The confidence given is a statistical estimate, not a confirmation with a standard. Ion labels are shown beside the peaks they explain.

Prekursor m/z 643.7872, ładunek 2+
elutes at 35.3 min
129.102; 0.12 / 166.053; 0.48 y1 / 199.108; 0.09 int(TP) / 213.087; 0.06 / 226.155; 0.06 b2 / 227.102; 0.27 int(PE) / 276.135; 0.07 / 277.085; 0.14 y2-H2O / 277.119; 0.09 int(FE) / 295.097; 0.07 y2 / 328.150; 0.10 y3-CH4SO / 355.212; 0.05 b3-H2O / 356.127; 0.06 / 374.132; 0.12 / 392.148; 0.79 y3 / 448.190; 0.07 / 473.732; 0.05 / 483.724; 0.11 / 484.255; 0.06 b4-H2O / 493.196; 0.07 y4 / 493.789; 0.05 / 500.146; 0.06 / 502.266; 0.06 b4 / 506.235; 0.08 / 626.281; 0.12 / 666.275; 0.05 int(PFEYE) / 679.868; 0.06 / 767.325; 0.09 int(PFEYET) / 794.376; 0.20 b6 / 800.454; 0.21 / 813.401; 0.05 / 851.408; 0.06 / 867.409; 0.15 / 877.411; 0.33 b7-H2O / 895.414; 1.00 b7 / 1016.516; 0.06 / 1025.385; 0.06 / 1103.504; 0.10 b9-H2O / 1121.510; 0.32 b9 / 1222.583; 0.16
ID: KPFEYETPEM[Oxidation]
Conf.: 0.99
Molecular formula: C58H83N11O20S; Theoretical neutral mass: 1285.5537 Da; Precursor error: +4.8 ppm; Share of listed intensity explained: 71%; Taxon: Homo sapiens; Order taken from the database: K1-P2, F3-E4, Y5-E6

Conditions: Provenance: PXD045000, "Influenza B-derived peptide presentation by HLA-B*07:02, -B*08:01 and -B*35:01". The biological source of the sample is Homo sapiens. Experimental condition: strain: C1R.B*35:01; material: B-lymphoblastoid cells; genotype: transfected with HLA-B*35:01; treatment: uninfected; extract: HLA class I peptides immunopurified with W6/32 antibody; fraction: pool 8. The peptides were analyzed without enzymatic digestion. The instrument was Q Exactive.